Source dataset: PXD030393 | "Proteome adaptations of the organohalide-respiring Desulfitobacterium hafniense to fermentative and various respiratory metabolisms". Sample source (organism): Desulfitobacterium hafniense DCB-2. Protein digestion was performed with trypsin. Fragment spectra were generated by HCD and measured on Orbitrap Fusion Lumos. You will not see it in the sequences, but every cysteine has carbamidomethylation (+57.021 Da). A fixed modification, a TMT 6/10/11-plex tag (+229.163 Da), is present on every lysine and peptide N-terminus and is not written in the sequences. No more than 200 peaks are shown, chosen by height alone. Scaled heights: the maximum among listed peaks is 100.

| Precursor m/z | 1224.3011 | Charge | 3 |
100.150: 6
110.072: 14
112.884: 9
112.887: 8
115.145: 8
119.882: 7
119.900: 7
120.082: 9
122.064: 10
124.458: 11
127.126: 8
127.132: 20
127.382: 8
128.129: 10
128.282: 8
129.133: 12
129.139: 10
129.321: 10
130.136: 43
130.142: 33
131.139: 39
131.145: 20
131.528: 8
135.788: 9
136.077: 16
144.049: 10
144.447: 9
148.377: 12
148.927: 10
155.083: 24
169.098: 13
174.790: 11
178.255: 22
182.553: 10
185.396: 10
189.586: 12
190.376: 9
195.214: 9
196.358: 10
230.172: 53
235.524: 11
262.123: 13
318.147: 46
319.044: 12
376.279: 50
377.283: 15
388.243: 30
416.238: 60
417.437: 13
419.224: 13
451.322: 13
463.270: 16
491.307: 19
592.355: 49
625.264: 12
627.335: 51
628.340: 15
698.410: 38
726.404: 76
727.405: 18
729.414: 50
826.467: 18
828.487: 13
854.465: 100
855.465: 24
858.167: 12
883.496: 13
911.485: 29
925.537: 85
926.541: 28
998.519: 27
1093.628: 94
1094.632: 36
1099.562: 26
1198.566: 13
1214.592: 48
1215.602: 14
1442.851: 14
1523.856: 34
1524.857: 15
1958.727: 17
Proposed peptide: GEPNVQGSTDM(+15.99)ANLFNNLPGYLPAPVHTDK
Estimated probability: 0.99
Mods: oxidation on M11; Precursor error: +8.5 ppm; Explained intensity: 80%; Bonds covered: 16 of 29; Measured neutral mass: 3669.881 Da
Peak assignments: y1+ 376.28, y2+ 491.31, y3+ 592.36, y4+ 729.41, y5+ 828.49, y6+ 925.54, y6++ 463.27, y8+ 1093.63, y12+ 1523.86, b2+ 416.24, b4+ 627.34, b5+ 726.40, b6+ 854.47, b7+ 911.49, b8+ 998.52, b9+ 1099.56, b10+ 1214.59, a2+ 388.24, a5+ 698.41, a6+ 826.47, a7+ 883.50, int(PG) 155.08, int(PA) 169.10, int(FN) 262.12, int(PGY) 318.15, imm(H) 110.07, imm(F) 120.08, imm(Y) 136.08, intact tag 230.17, reporter ion 127.13, reporter ion 127.13, reporter ion 128.13, reporter ion 129.13, reporter ion 129.14, reporter ion 130.14, reporter ion 130.14, reporter ion 131.14, reporter ion 131.15, y1+ iso1 377.28, b4+ iso1 628.34, b5+ iso1 727.41, b6+ iso1 855.47, y6+ iso1 926.54, y8+ iso1 1094.63, b10+ iso1 1215.60, y12+ iso1 1524.86